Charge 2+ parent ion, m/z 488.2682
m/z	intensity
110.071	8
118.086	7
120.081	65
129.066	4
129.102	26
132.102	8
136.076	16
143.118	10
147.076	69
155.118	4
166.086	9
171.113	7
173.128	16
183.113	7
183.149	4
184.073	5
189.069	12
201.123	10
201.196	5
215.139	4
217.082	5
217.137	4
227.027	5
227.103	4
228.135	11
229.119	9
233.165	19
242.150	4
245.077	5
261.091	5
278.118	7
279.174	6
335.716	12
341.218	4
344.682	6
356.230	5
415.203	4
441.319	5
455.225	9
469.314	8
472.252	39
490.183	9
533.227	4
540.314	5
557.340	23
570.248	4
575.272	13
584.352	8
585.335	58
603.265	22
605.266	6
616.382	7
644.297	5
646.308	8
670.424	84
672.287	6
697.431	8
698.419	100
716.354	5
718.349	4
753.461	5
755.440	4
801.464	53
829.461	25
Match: SLRDLLMGA
Estimated probability: 0.99
Competing matches: none close
Molecular formula: C41H74N12O13S
Calculated monoisotopic mass: 974.5219 Da
Error: -0.1 ppm
Explained intensity: 54%
Bonds covered: 5 of 8
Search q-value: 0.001
Taxon: Homo sapiens
Neutral mass: 974.522 Da
Matched peaks: 129.066 = y2-H2O, 147.076 = y2, 173.128 = a2, 183.113 = b2-H2O, 201.123 = b2, 278.118 = y3, 455.225 = b4-NH3, 472.252 = b4, 557.340 = a5, 585.335 = b5, 670.424 = a6, 698.419 = b6, 801.464 = a7, 829.461 = b7

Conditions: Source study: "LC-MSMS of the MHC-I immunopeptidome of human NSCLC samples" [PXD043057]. The specimen is from Homo sapiens. Recorded for this sample: material: lung tumor tissue; clinical group: non-small cell lung carcinoma; extract: MHC class I immunoprecipitation (W6/32), eluted peptides. Protease: none. Spectra were acquired on orbitrap.